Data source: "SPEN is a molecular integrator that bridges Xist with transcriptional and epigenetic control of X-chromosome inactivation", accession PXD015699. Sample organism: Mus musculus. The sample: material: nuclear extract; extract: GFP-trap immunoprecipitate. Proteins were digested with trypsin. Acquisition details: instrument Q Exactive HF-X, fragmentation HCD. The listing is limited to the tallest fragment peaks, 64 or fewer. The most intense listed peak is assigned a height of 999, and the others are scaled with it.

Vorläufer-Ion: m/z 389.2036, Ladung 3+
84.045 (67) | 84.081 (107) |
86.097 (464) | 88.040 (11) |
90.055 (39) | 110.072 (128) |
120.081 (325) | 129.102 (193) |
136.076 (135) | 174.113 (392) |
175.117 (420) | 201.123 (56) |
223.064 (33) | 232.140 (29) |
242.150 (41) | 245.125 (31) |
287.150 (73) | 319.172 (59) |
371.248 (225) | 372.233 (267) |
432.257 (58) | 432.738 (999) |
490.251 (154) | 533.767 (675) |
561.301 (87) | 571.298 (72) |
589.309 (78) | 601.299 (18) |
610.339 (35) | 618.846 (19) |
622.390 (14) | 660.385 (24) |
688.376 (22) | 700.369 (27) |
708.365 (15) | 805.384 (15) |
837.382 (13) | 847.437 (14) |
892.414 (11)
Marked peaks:
y1	175.12
y3	319.17
y4	432.26
y5	561.30
y7(2+)	432.74
y8(2+)	490.25
y9(2+)	533.77
b7	847.44
y2-17	245.13
y6-17	700.37
imm E-18	84.05
imm L/I	86.10
imm D	88.04
imm F	120.08
Assignment: VSDFRELGSR, probability 99%
Modified residues: none; Elemental formula: C49H80N16O17; Precursor mass error: +0.2 ppm; Bond coverage: 7 of 9; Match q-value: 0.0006; Source protein: Treslin (Ticrr, Q8BQ33); Protein's organism: Mus musculus; Observed mass: 1164.589 Da; Order not shown by the fragments: F4-R5, G8-S9